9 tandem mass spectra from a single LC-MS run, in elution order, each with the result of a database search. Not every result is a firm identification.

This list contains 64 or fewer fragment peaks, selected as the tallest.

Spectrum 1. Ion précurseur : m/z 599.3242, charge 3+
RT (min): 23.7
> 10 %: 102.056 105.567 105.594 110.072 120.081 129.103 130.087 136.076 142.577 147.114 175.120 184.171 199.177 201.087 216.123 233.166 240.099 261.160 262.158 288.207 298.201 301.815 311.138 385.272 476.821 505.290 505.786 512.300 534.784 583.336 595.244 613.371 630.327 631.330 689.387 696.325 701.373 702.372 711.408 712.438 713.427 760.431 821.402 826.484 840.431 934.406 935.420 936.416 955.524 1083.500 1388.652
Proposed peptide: RLLTEVNEEQASHLR as its M+1 isotope (0.99)
Labelled peaks: 102.056 is immonium E; 110.072 is immonium H; 175.120 is y1; 288.207 is y2; 512.300 is y4; 583.336 is y5; 613.371 is b5; 711.408 is y6; 712.438 is b6; 826.484 is b7; 840.431 is y7; 955.524 is b8

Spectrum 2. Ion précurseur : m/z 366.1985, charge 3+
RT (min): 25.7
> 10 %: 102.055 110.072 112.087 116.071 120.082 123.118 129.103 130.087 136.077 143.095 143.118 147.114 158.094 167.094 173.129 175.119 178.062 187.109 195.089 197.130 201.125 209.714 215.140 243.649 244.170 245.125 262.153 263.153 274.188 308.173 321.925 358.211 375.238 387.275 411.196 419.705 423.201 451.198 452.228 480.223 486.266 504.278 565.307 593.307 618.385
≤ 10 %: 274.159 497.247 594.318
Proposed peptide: GHLDGIELSR (0.99)
Labelled peaks: 102.055 is immonium E; 110.072 is immonium H; 112.087 is immonium R-NH3; 158.094 is y1-NH3; 167.094 is a2; 173.129 is int LS-CO; 175.119 is y1; 195.089 is b2; 201.125 is int LS; 245.125 is y2-NH3; 262.153 is y2; 308.173 is b3; 358.211 is y3-NH3; 375.238 is y3; 423.201 is b4; 452.228 is a5; 480.223 is b5; 486.266 is y4-H2O; 504.278 is y4; 593.307 is b6

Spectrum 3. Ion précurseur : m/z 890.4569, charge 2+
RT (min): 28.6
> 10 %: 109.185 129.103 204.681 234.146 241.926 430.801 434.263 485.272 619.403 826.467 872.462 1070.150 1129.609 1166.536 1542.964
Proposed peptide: KQLDKNVSDAMDSLSK as its M+1 isotope (0.90)
Labelled peaks: 129.103 is y1-H2O; 234.146 is y2; 434.263 is y4; 485.272 is b4; 826.467 is b7; 1166.536 is y11

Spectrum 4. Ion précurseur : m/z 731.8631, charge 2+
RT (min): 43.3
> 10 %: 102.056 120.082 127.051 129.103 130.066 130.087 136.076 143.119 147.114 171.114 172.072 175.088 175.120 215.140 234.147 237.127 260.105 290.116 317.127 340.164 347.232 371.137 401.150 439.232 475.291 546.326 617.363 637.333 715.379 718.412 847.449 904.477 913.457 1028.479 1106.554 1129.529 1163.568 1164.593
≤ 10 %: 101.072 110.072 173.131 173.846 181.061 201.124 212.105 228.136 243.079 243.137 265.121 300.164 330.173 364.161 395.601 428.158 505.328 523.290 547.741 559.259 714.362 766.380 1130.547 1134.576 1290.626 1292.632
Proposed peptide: GLEGW[Oxidation]GETAAQLSK (0.90)
Labelled peaks: 101.072 is immonium Q; 102.056 is immonium E; 129.103 is y1-H2O; 130.087 is y1-NH3; 143.119 is a2; 147.114 is y1; 171.114 is b2; 234.147 is y2; 317.127 is int GW[Oxidation]G; 347.232 is y3; 475.291 is y4; 546.326 is y5; 559.259 is b5; 617.363 is y6; 718.412 is y7; 847.449 is y8; 904.477 is y9; 1106.554 is y10; 1163.568 is y11; 1292.632 is y12

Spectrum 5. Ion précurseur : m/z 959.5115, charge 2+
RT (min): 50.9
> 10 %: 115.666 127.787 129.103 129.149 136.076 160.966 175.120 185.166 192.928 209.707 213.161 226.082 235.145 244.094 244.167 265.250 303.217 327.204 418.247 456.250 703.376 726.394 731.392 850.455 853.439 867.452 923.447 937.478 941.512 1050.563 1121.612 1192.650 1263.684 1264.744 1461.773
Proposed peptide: VINEPTAAALSFGIDDKR as its M+1 isotope (0.99)
Labelled peaks: 175.120 is y1; 185.166 is a2; 213.161 is b2; 226.082 is int NE-H2O; 244.094 is int NE; 303.217 is y2; 327.204 is b3; 418.247 is y3; 456.250 is b4; 703.376 is y6; 731.392 is y14 2+; 850.455 is y7; 867.452 is b9; 937.478 is y8; 1050.563 is y9; 1121.612 is y10; 1192.650 is y11; 1263.684 is y12; 1461.773 is y14

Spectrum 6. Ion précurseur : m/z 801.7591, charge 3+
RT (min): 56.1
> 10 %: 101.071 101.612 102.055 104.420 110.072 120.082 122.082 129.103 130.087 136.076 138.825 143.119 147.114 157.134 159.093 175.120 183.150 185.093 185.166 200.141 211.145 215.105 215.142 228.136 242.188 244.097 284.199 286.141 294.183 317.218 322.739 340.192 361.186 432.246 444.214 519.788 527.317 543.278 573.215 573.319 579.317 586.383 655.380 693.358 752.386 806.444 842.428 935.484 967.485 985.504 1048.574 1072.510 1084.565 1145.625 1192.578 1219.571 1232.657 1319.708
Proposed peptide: LKN[Deamidated]AVQNESVSSPIELNFDAVK (0.95)
Labelled peaks: 101.071 is immonium Q; 102.055 is immonium E; 120.082 is immonium F; 129.103 is y1-H2O; 130.087 is y1-NH3; 147.114 is y1; 183.150 is int PI-CO; 185.093 is int SP; 200.141 is int VQ-CO; 211.145 is int PI; 228.136 is int VQ; 242.188 is b2; 286.141 is int N[Deamidated]AV; 317.218 is y3; 340.192 is b3-NH3; 432.246 is y4; 527.317 is b5; 573.319 is y10 2+; 579.317 is y5; 655.380 is b6; 693.358 is y6; 752.386 is b7-NH3; 806.444 is y7; 935.484 is y8; 967.485 is b9-H2O; 985.504 is b9; 1048.574 is y9; 1084.565 is b10; 1145.625 is y10; 1232.657 is y11; 1319.708 is y12

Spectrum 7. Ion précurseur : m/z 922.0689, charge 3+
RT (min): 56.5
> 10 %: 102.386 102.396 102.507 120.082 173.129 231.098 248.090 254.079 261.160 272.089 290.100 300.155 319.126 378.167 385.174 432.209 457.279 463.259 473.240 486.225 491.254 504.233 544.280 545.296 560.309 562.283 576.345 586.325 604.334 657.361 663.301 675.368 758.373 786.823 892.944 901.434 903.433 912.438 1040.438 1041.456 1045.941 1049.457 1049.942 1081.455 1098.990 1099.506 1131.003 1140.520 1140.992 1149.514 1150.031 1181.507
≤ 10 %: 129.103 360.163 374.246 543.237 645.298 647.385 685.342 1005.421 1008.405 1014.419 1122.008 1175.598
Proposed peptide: DSSITVAGSSGLSENEIEQM[Oxidation]VNDAEK, carrying a calcium ion in place of two protons (+37.947 Da) at an undetermined site (0.40)
Labelled peaks: 129.103 is y1-H2O; 272.089 is b3-H2O; 290.100 is b3; 385.174 is b4-H2O; 486.225 is b5-H2O; 504.233 is b5; 758.373 is y7-CH4SO; 1008.405 is y18-H2O 2+; 1045.941 is y19 2+; 1049.457 is y20-CH4SO 2+; 1081.455 is y20 2+; 1098.990 is y21-CH4SO 2+; 1131.003 is y21 2+; 1149.514 is y22-CH4SO 2+; 1181.507 is y22 2+

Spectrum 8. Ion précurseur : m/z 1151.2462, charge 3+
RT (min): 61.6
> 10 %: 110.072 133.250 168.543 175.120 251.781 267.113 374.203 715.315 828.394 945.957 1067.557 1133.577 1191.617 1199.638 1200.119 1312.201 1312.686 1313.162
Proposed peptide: HEATFELPQPDKEPGTVFHVQQLGFTLNDR as its M+1 isotope (0.50) / HEATFELPQ[Deamidated]PDKEPGTVFHVQQLGFTLNDR (0.05)
The extra dalton could be deamidation or an isotope peak.
Labelled peaks, taking the likeliest candidate: 110.072 is immonium H; 175.120 is y1; 267.113 is b2; 374.203 is y6-H2O 2+; 715.315 is b6; 828.394 is b7; 1191.617 is y10; 1199.638 is y21 2+

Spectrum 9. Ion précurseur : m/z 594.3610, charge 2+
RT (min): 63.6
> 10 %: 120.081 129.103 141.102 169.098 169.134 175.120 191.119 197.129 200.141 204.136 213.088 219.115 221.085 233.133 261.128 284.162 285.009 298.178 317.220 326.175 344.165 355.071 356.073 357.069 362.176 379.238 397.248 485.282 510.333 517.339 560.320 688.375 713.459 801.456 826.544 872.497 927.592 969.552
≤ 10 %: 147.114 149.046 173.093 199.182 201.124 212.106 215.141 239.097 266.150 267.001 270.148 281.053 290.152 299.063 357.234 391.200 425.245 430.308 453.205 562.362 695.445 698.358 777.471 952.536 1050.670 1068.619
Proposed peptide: M[Oxidation]ITIPVSILGK (0.99)
Labelled peaks: 129.103 is y1-H2O; 147.114 is y1; 197.129 is b2-CH4SO; 204.136 is y2; 233.133 is a2; 261.128 is b2; 266.150 is int PVS-H2O; 284.162 is int PVS; 298.178 is b3-CH4SO; 317.220 is y3; 344.165 is b3-H2O; 357.234 is y7 2+; 362.176 is b3; 397.248 is int IPVS; 430.308 is y4; 510.333 is int PVSIL; 517.339 is y5; 562.362 is parent-CH4SO 2+; 695.445 is y7-H2O; 713.459 is y7; 826.544 is y8; 927.592 is y9

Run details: The analysed material came from Saccharomyces cerevisiae. Experimental condition: material: mitochondria; genotype: fmp40 deletion; method: Orbitrap Exploris 480, DDA positive mode. Protein cleavage by trypsin. Ions fragmented via HCD.